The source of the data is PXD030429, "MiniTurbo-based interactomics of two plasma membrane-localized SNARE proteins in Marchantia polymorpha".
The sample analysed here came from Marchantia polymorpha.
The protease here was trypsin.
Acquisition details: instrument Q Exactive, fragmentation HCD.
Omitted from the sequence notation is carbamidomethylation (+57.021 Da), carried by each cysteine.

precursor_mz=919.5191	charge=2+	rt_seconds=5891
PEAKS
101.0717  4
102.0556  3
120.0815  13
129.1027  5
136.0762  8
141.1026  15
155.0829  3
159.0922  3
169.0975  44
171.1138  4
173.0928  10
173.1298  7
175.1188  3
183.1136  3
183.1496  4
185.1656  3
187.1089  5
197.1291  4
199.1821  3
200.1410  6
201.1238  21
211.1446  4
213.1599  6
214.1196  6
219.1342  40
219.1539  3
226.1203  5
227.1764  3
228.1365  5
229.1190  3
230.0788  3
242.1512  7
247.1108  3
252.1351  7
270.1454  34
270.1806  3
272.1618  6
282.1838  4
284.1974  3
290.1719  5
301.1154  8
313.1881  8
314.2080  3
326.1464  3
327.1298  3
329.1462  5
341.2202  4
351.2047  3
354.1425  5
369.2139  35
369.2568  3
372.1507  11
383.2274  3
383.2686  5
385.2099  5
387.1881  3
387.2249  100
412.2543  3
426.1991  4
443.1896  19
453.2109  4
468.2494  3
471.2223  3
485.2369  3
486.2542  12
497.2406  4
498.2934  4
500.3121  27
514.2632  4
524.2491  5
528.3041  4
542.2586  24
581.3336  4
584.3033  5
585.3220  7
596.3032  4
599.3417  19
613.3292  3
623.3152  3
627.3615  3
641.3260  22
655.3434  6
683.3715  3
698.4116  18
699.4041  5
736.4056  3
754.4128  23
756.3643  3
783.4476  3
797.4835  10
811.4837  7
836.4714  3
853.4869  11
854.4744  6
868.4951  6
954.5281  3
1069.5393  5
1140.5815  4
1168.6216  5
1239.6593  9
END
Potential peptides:
#1 GGDAAAVVLVTDVAVLPATV, 99%
Modifications: none
Elemental formula: C82H140N20O27
Backbone bonds with an ion: 15 of 19
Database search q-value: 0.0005
Protein match: Anamorsin homolog (Mp_5g14280, A0AAF6BI97)
Protein positions: 2-21
Neutral mass: 1837.024 Da
Termini: one end was not made by the enzyme
Stretches of unproven order: G1-D3, D12-V13, T19-V20
Peak annotations:
219.1342	y2
290.1719	y3
387.2249	y4
500.3121	y5
230.0788	b3
301.1154	b4
372.1507	b5
443.1896	b6
542.2586	b7
641.3260	b8
754.4128	b9
853.4869	b10
954.5281	b11
1168.6216	b13
1239.6593	b14
201.1238	y2-H2O
272.1618	y3-H2O
369.2139	y4-H2O
354.1425	b5-H2O
524.2491	b7-H2O
623.3152	b8-H2O
736.4056	b9-H2O
514.2632	a7
613.3292	a8
141.1026	PA-CO internal
155.0829	AT-H2O internal
169.0975	PA internal
171.1138	AV internal
173.0928	AT internal
183.1496	LP-CO internal
185.1656	VL-CO internal
211.1446	LP internal
213.1599	VL internal
214.1196	AAA internal
242.1512	AAV internal
252.1351	PAT-H2O internal
270.1454	PAT internal
270.1806	AVV internal
282.1838	LPA internal
284.1974	AVL internal
313.1881	AAAV internal
314.2080	LVT internal
329.1462	DAAA internal
341.2202	AAVV internal
383.2274	LPAT internal
383.2686	AVVL internal
385.2099	DVAV internal
387.1881	TDVA internal